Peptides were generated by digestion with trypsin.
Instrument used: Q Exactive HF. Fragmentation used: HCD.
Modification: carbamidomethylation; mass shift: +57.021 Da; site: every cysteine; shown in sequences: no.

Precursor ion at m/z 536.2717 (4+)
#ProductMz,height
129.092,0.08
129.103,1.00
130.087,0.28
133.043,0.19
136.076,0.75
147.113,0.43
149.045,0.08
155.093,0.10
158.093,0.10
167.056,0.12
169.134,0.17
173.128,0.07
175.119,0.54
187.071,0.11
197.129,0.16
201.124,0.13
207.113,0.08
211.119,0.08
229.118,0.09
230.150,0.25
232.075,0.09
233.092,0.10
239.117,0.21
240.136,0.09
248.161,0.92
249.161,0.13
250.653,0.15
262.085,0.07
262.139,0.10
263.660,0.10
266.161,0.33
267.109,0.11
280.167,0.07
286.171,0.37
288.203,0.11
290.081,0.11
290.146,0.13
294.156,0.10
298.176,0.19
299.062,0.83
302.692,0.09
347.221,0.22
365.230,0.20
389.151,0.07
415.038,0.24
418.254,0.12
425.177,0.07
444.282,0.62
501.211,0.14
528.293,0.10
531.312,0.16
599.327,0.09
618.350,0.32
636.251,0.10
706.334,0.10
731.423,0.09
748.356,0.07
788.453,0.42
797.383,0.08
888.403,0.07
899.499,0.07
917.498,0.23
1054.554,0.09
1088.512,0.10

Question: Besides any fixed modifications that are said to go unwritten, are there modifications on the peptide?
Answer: Affirmative: deamidation on Q11.

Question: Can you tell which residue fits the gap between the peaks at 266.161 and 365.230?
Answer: The interval measures 99.069 and matches valine (V), residue mass 99.068.

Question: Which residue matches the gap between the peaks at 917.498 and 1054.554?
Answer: They sit 137.056 apart, and that matches histidine (H) (residue mass 137.059).

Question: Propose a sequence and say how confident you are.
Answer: HKVYACEVTHQ[Deamidated]GLSSPVTK - secure

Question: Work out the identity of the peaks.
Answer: 129.103 [y1-H2O]; 248.161 [y2]; 136.076 [imm(Y)]; 444.282 [y4]; 147.113 [y1]; 788.453 [y8]; 266.161 [b2]; 618.350 [y6]; 130.087 [y1-NH3]; 230.150 [y2-H2O]; 917.498 [y9]; 347.221 [b3-H2O]; 365.230 [b3]; 133.043 [imm(C(cam))]; 298.176 [internal PVT]; 169.134 [internal PV-CO]; 197.129 [internal PV]; 531.312 [y5]; 201.124 [internal VT]; 290.081 [internal CE]; 187.071 [internal Q[Deamidated]G]; 267.109 [internal HQ[Deamidated]]; 528.293 [b4]; 1088.512 [b9]; 599.327 [b5]; 229.118 [internal EV]; 232.075 [internal AC]; 731.423 [y7]; 1054.554 [y10]; 797.383 [b14-H2O++]; 888.403 [b7]; 389.151 [internal CEV]; 425.177 [internal THQ[Deamidated]G]; 173.128 [internal VT-CO]; 280.167 [internal PVT-H2O]; 262.085 [internal CE-CO]

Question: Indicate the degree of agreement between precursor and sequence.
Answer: The calculated value is m/z 536.2717, and the resulting error is +0.1 ppm.

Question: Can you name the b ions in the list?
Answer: b2, b3, b4, b5, b7 and b9.

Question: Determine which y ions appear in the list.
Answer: y1, y2, y4, y5, y6, y7, y8, y9 and y10.

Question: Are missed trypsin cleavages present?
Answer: 1 missed: after K2.